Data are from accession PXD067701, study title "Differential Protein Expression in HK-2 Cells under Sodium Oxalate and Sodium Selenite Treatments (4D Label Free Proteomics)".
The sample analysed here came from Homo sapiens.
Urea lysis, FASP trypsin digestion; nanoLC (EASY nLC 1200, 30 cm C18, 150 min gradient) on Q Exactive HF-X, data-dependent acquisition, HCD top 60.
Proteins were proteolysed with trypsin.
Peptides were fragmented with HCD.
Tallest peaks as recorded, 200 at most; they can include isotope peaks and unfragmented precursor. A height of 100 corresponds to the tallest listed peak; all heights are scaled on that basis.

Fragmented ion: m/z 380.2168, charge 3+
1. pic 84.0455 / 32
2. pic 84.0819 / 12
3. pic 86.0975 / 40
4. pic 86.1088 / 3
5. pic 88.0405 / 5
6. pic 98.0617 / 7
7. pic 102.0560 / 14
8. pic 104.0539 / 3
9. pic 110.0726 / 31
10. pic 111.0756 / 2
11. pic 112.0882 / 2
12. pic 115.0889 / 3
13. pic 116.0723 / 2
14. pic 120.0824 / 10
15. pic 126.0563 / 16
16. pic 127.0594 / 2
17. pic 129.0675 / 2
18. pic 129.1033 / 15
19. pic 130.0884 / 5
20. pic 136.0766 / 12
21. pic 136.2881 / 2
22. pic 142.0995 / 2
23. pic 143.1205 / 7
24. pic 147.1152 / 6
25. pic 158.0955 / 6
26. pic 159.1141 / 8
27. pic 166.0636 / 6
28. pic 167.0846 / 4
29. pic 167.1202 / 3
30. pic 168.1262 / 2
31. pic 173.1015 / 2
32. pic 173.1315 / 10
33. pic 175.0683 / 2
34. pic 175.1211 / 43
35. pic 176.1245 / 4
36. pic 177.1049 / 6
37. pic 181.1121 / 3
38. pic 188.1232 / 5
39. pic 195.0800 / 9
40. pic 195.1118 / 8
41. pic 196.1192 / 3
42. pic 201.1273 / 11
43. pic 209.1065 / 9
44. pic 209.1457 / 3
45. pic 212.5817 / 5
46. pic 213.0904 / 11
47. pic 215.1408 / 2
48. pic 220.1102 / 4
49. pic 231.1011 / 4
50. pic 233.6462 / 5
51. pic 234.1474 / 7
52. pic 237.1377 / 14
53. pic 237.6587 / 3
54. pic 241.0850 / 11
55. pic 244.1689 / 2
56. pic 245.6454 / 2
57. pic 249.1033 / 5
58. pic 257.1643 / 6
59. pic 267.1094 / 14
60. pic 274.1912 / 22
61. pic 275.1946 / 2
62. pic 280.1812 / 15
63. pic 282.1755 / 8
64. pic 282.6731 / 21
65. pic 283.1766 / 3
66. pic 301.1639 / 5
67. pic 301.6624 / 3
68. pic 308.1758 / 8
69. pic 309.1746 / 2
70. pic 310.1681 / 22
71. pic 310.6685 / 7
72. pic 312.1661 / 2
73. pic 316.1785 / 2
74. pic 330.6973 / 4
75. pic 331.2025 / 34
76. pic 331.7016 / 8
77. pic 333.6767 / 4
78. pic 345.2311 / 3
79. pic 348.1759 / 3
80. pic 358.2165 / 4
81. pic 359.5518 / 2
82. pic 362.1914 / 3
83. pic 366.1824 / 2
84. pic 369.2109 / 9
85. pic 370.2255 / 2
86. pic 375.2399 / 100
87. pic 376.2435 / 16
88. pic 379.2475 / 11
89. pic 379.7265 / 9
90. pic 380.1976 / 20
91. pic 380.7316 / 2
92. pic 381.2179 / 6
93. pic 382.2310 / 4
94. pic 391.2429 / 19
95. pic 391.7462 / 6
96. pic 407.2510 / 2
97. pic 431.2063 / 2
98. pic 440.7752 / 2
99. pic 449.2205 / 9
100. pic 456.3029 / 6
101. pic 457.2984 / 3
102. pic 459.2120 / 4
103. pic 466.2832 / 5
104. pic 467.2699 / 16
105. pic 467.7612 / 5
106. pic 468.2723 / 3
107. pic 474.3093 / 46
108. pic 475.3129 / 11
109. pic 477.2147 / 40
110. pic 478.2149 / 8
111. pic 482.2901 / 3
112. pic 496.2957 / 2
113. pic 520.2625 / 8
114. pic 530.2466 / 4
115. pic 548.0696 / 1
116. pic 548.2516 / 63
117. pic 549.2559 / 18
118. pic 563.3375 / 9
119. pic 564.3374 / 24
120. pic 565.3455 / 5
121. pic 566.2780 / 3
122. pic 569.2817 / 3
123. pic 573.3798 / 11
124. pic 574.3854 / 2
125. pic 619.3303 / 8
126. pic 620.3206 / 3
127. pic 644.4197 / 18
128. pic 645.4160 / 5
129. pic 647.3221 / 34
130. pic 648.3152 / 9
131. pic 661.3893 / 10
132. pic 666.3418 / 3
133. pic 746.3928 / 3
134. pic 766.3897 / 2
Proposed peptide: EEVHAVVTVR
Certainty: 0.99
Other possibilities: none in contention
Modified residues: none
Molecular formula: C49H83N15O16
Monoisotopic mass: 1137.6142 Da
Precursor error: +12.6 ppm
Protein match: AP-2 complex subunit sigma (AP2S1, P53680)
Fragment ions: [(84.0455, "immonium E-H2O"), (102.0560, "a1"), (110.0726, "immonium H"), (111.0756, "immonium H isotope"), (112.0882, "immonium R-NH3"), (158.0955, "y1-NH3"), (173.1315, "int VT-CO"), (175.1211, "y1"), (176.1245, "y1 isotope"), (181.1121, "int HA-CO"), (188.1232, "y3++"), (201.1273, "int VT"), (209.1065, "int HA"), (231.1011, "a2"), (237.1377, "int VH"), (237.6587, "y4++"), (241.0850, "b2-H2O"), (257.1643, "y2-NH3"), (274.1912, "y2"), (275.1946, "y2 isotope"), (308.1758, "int VHA"), (358.2165, "y3-NH3"), (366.1824, "int EVH"), (375.2399, "y3"), (376.2435, "y3 isotope"), (391.2429, "y7++"), (391.7462, "y7++ isotope"), (440.7752, "y8++"), (456.3029, "y4-H2O"), (474.3093, "y4"), (475.3129, "y4 isotope"), (477.2147, "b4-H2O"), (478.2149, "b4-H2O isotope"), (496.2957, "y9-H2O++"), (548.2516, "b5-H2O"), (549.2559, "b5-H2O isotope"), (573.3798, "y5"), (574.3854, "y5 isotope"), (644.4197, "y6"), (647.3221, "b6-H2O"), (746.3928, "b7-H2O")]